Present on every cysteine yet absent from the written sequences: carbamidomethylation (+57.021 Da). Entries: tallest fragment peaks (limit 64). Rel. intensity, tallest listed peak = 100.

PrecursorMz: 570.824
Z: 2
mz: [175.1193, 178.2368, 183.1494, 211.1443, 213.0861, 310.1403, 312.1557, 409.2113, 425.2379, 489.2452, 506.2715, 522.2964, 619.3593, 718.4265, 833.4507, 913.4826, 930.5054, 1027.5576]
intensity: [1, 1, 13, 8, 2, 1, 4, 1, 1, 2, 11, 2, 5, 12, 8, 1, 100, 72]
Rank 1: LPPDVLPSFR (confidence 0.99)
Elemental formula: C54H85N13O14 | Monoisotopic mass: 1139.6339 Da | Intensity explained: 100% | Bond coverage: 7 of 9 | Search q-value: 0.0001 | Order taken from the database: P7-F9
Matched peaks:
175.1193 y1+ +R
506.2715 y4+ +PSF
619.3593 y5+ +L
718.4265 y6+ +V
833.4507 y7+ +D
930.5054 y8+ +P
1027.5576 y9+ +P
211.1443 b2+ +LP
522.2964 b5+ +PDV
489.2452 y4-NH3+
913.4826 y8-NH3+
183.1494 a2+
213.0861 internal PD
310.1403 internal PPD
312.1557 internal PDV
409.2113 internal PPDV
425.2379 internal PDVL

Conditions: The study covers Spodoptera frugiperda and Trichoplusia ni. Sample conditions: strain: High Five; material: cells; extract: tryptic peptides, high pH reversed-phase prefractionated; method: MaxQuant Andromeda peak list, HCD FTMS. Protease for the digest: trypsin. Fragment m/z values are singly charged equivalents where a charge could be assigned, and as recorded otherwise.